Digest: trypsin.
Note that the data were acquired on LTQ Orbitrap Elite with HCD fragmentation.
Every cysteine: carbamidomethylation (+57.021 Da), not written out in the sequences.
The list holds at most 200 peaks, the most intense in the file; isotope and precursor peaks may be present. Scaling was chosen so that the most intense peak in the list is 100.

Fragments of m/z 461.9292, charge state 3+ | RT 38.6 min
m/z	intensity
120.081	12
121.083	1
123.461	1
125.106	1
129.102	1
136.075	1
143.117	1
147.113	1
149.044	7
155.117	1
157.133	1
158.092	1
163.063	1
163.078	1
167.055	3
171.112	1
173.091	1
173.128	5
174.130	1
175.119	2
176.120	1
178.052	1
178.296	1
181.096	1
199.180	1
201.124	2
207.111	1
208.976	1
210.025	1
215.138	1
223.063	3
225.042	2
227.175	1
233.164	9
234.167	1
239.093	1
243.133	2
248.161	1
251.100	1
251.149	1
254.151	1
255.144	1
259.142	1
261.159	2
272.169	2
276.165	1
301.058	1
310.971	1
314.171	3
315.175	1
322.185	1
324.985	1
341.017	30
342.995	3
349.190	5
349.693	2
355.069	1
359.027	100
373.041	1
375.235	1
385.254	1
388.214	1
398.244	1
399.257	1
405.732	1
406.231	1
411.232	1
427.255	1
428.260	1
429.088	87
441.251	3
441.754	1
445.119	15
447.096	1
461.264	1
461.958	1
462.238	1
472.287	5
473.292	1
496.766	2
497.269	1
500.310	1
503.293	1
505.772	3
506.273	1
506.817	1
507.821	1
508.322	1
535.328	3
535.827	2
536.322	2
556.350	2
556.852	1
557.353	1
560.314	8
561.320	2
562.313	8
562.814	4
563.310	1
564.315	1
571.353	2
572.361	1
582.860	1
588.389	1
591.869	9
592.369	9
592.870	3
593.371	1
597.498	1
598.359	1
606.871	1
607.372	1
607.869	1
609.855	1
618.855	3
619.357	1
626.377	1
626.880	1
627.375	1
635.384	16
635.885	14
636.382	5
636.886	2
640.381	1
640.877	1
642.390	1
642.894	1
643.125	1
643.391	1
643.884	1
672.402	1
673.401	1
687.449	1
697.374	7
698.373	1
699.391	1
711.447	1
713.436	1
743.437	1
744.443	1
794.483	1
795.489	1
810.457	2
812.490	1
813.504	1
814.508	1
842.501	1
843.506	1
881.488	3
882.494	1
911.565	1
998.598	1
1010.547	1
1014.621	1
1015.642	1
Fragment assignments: 120.081 = immonium F, 121.083 = immonium F M+1, 158.092 = y1-NH3, 175.119 = y1, 176.120 = y1 M+1, 233.164 = a2, 234.167 = a2 M+1, 259.142 = y2-NH3, 261.159 = b2, 276.165 = y2, 349.190 = y6++, 349.693 = y6++ M+1, 375.235 = y3, 405.732 = y7++, 406.231 = y7++ M+1, 441.251 = b8++, 441.754 = b8++ M+1, 496.766 = b9-NH3++, 497.269 = b9-NH3++ M+1, 505.772 = y9++, 506.273 = y9++ M+1, 560.314 = y5, 561.320 = y5 M+1, 562.313 = y10++, 562.814 = y10++ M+1, 563.310 = y10++ M+2, 609.855 = y11-H2O++, 618.855 = y11++, 619.357 = y11++ M+1, 697.374 = y6, 698.373 = y6 M+1, 810.457 = y7, 881.488 = b8, 882.494 = b8 M+1
Suggested sequence: FLLEALHGQVTR (prob. 99%)
Modified residues: none | Matched intensity: 18% | Backbone bonds with an ion: 10 of 11 | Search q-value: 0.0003 | Measured neutral mass: 1382.766 Da | Order not fixed by the main ion series: E4-A5